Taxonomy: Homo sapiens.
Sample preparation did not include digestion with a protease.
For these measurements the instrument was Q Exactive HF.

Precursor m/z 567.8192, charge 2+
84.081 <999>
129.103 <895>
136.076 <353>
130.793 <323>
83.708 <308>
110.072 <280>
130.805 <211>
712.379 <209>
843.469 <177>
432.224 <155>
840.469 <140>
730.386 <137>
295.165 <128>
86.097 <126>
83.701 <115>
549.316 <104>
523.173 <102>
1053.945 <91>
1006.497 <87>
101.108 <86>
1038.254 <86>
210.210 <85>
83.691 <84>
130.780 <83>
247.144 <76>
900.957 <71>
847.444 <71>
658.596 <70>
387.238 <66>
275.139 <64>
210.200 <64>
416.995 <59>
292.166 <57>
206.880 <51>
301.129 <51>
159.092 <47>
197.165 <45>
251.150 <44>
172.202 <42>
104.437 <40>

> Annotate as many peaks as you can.
295.165 = y2 +YL, 432.224 = y3 +H, 730.386 = y6 +GQL, 843.469 = y7 +L, 292.166 = b2 +KY, 840.469 = b7, 275.139 = b2-17, 387.238 = b3-18, 101.108 = a1, 84.081 = imm. K-17, 86.097 = imm. L/I, 110.072 = imm. H, 136.076 = imm. Y

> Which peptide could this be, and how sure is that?
KYLGQLHYL - high, 99%

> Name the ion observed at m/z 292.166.
Ion: b2. m/z: 292.166. Corresponds to the first 2 residues (KY), charge 1+.